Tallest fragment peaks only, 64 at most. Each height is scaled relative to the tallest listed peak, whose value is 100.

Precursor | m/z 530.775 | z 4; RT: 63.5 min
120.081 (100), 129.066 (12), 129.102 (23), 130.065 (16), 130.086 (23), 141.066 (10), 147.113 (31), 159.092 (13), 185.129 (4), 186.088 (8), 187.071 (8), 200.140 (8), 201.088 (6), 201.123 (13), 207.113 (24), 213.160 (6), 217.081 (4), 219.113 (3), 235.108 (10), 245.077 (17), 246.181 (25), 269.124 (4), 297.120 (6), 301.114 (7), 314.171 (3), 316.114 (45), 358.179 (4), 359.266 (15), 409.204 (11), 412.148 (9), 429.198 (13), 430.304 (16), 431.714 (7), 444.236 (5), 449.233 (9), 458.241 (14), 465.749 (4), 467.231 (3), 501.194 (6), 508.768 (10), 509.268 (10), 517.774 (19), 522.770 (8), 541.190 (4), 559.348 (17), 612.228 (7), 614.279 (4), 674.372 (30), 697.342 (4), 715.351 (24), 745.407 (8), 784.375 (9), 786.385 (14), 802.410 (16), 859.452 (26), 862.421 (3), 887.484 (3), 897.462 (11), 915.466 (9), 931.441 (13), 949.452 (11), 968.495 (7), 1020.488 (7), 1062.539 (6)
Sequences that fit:
  RKEWDLSFAQGGADEALVK [99%]
Modifications: none
Molecular formula: C94H146N26O30
Intensity explained: 73%
Taxon: Treponema denticola
Precursor neutral mass: 2119.071 Da
Peak identities: 120.081 [immonium F], 129.066 [internal-GA], 129.102 [y1-H2O+], 130.086 [y1-NH3+], 147.113 [y1+], 159.092 [immonium W], 185.129 [internal-AL], 186.088 [internal-QG], 187.071 [internal-AD], 201.088 [internal-EA], 201.123 [internal-LS], 207.113 [internal-SF-CO], 213.160 [internal-LV], 217.081 [internal-DE-CO], 219.113 [internal-FA], 235.108 [internal-SF], 245.077 [internal-DE], 246.181 [y2+], 301.114 [internal-GGAD], 314.171 [internal-EAL], 316.114 [internal-ADE], 358.179 [b5++], 359.266 [y3+], 429.198 [internal-DEAL], 430.304 [y4+], 449.233 [b7-H2O++], 458.241 [b7++], 522.770 [b8-H2O++], 559.348 [y5+], 674.372 [y6+], 697.342 [b5-H2O+], 715.351 [b5+], 745.407 [y7+], 859.452 [y9+], 897.462 [b7-H2O+], 915.466 [b7+], 1062.539 [b8+]

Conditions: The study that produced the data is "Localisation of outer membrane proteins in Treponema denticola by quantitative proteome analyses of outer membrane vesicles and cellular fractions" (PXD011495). The analysed material came from Treponema denticola ATCC 35405. The protease here was trypsin. The data come from Q Exactive.